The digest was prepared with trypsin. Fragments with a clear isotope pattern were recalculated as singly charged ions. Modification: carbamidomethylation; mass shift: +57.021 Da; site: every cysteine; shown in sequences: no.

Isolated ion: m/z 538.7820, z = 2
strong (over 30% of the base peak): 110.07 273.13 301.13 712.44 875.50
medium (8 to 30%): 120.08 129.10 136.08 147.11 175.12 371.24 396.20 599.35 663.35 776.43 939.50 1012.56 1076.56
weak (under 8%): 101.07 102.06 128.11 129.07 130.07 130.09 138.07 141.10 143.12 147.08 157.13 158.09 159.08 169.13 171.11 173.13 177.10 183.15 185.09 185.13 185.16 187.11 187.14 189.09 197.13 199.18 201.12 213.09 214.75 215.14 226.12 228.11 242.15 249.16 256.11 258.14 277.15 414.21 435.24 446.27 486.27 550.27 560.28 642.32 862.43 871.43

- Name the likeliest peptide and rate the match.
  1. HYLLDLM(ox)R, probability 0.99

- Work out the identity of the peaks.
  * 110.07 = imm. H
* 136.08 = imm. Y
* 158.09 = y1-NH3+
* 175.12 = y1+
* 249.16 = YL-CO internal
* 273.13 = a2+
* 277.15 = YL internal
* 301.13 = b2+
* 371.24 = y3-CH4SO+
* 396.20 = b3-H2O+
* 414.21 = b3+
* 435.24 = y3+
* 486.27 = y4-CH4SO+
* 550.27 = y4+
* 599.35 = y5-CH4SO+
* 642.32 = b5+
* 663.35 = y5+
* 712.44 = y6-CH4SO+
* 776.43 = y6+
* 875.50 = y7-CH4SO+
* 939.50 = y7+
* 1076.56 = p+

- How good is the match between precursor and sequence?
  The theoretical value, m/z 538.7815, yields a relative error of +0.9 ppm.

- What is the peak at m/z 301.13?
  It is b2+ at m/z 301.13: the first 2 residues (HY), charge 1+.